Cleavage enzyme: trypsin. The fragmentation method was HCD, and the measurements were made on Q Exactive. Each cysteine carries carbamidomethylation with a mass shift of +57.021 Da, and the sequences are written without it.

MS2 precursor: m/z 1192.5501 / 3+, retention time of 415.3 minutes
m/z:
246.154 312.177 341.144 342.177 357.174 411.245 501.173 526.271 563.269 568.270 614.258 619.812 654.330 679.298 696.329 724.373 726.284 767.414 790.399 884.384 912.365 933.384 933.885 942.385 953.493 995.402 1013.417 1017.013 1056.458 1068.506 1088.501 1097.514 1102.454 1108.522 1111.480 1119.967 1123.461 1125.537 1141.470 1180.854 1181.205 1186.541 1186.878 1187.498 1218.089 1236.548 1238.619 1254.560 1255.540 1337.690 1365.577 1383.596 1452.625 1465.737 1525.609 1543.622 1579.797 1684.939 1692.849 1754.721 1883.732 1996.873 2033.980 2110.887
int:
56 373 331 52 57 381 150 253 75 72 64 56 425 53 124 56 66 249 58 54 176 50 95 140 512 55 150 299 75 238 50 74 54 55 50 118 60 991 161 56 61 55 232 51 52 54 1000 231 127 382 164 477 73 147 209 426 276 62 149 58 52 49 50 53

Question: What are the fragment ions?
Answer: 312.177 y2; 411.245 y3; 526.271 y4; 654.330 y5; 767.414 y6; 953.493 y7; 1125.537 y9; 563.269 y9++; 1238.619 y10; 619.812 y10++; 1337.690 y11; 1465.737 y12; 1579.797 y13; 790.399 y13++; 1017.013 y17++; 1218.089 y20++; 726.284 b6; 912.365 b7; 1013.417 b8; 1141.470 b9; 1254.560 b10; 1383.596 b11; 1543.622 b12; 1754.721 b14; 942.385 b15++; 2110.887 b17; 1119.967 b18++; 1108.522 y9-NH3; 724.373 y12-H2O++; 1088.501 y18-NH3++; 995.402 b8-H2O; 1123.461 b9-H2O; 1236.548 b10-H2O; 1365.577 b11-H2O; 1525.609 b12-H2O; 933.384 b15-H2O++; 1186.541 precursor-H2O+++; 1186.878 precursor-NH3+++; 341.144 int PNE; 342.177 int NQV; 357.174 int NEL; 501.173 int ECPN; 568.270 int PNELN; 696.329 int PNELNQ; 933.885 b15-H2O++ isotope

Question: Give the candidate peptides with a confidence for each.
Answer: ELECGHWTQLECPNELNQVLGDWLQDVHR
Confidence in the match: 99%

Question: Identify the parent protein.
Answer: AB hydrolase-1 domain-containing protein (TRIADDRAFT_64238, B3S705, Trichoplax adhaerens), residues 523 to 551.

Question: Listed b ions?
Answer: b6, b7, b8, b9, b10, b11, b12, b14, b15, b17 and b18.

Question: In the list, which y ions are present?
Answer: y2, y3, y4, y5, y6, y7, y9, y10, y11, y12, y13, y17 and y20.